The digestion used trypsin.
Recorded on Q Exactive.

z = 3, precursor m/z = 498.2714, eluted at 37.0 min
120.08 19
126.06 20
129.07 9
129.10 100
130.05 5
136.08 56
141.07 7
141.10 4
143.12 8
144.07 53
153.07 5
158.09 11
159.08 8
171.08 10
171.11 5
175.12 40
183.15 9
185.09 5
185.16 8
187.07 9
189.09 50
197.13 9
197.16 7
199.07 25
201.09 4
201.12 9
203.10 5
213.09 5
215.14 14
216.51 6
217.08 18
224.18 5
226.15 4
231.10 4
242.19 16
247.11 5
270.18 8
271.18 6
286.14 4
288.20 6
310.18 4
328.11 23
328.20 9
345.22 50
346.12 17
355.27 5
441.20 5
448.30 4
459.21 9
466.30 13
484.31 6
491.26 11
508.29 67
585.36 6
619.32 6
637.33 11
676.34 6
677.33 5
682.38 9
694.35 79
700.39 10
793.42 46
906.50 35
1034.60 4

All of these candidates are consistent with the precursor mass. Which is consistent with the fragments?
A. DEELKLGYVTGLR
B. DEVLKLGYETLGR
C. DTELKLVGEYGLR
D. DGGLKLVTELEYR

C, that is, DTELKLVGEYGLR. The b and y ions that match come to 3 for A, 2 for B, 13 for C and 1 for D.

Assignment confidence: 0.99
Fragment matches:
ion	m/z
imm(Y)	136.08
internal GL-CO	143.12
y(1)-NH3	158.09
internal GE-CO	159.08
internal GL	171.11
y(1)	175.12
internal GE	187.07
a(2)	189.09
b(2)-H2O	199.07
internal TE-CO	203.10
internal TE-H2O	213.09
b(2)	217.08
internal TE	231.10
internal LK	242.19
internal LVG	270.18
y(2)-NH3	271.18
internal VGE	286.14
y(2)	288.20
b(3)-H2O	328.11
y(3)-NH3	328.20
y(3)	345.22
b(3)	346.12
internal LKL	355.27
b(4)-H2O	441.20
b(4)	459.21
internal ELKL	484.31
y(4)-NH3	491.26
y(4)	508.29
y(5)-H2O	619.32
y(5)	637.33
y(6)-H2O	676.34
b(6)-H2O	682.38
y(6)	694.35
b(6)	700.39
y(7)	793.42
y(8)	906.50
y(9)	1034.60